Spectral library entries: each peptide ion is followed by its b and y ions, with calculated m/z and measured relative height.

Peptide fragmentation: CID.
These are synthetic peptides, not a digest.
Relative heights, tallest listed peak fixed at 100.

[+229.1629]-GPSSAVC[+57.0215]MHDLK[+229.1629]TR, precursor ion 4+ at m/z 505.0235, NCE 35
645.336	100.00 y8++
565.321	36.01 y7++
629.346	34.01 b5+
694.871	27.00 y9++
430.560	17.00 y8+++
373.758	16.00 y4++
431.271	16.00 y5++
463.583	16.00 y9+++
636.289	13.00 b10++
499.801	12.00 y6++
728.414	11.00 b6+
558.308	10.00 b4+
487.262	9.00 y10+++
730.389	6.00 y10++
333.536	4.00 y6+++
471.276	4.00 b3+
614.992	4.00 b13+++
377.216	3.00 y7+++
578.776	2.00 b9++
746.509	2.00 y4+
888.445	2.00 b7+
175.119	1.00 y1+
287.192	1.00 b1+
545.283	1.00 y12+++
581.309	1.00 b12+++
773.905	1.00 y11++

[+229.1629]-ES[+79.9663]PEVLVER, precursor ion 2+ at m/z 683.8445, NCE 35
841.478	100.00 y7+
526.211	18.01 b2+
615.382	14.00 y5+
516.314	12.00 y4+
851.375	10.00 b5+
359.213	8.00 b1+
752.307	6.00 b4+
964.459	5.00 b6+
1063.527	5.00 b7+
1192.570	5.00 b8+
304.162	3.00 y2+
403.230	3.00 y3+
1008.476	2.00 y8+
623.264	1.00 b3+

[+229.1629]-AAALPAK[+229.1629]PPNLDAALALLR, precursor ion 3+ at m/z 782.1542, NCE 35
541.360	100.00 b7++
1263.742	54.98 y12+
895.049	46.00 y15++
556.366	40.99 b4+
809.490	36.01 b12++
632.375	35.01 y12++
727.482	34.01 y7+
443.282	30.00 b3+
972.588	17.00 b16++
1022.628	15.00 y18++
987.109	13.00 y17++
880.527	12.00 b14++
951.591	12.00 y16++
1081.713	12.00 b7+
372.244	11.00 b2+
695.435	9.00 b10++
811.004	9.00 y13++
1166.689	9.00 y11+
301.207	7.00 b1+
724.456	7.00 b6+
751.977	7.00 b11++
842.509	6.00 y8+
937.069	6.00 b15++
589.887	5.00 b8++
1029.130	5.00 b17++
955.594	4.00 y9+
1085.672	4.00 b18++
472.324	3.00 y4+
845.009	3.00 b13++
585.408	2.00 y5+
656.445	2.00 y6+
846.522	2.00 y14++
1069.636	2.00 y10+
1789.090	2.00 y15+
401.287	1.00 y3+
583.848	1.00 y11++
653.418	1.00 b5+
1275.819	1.00 b9+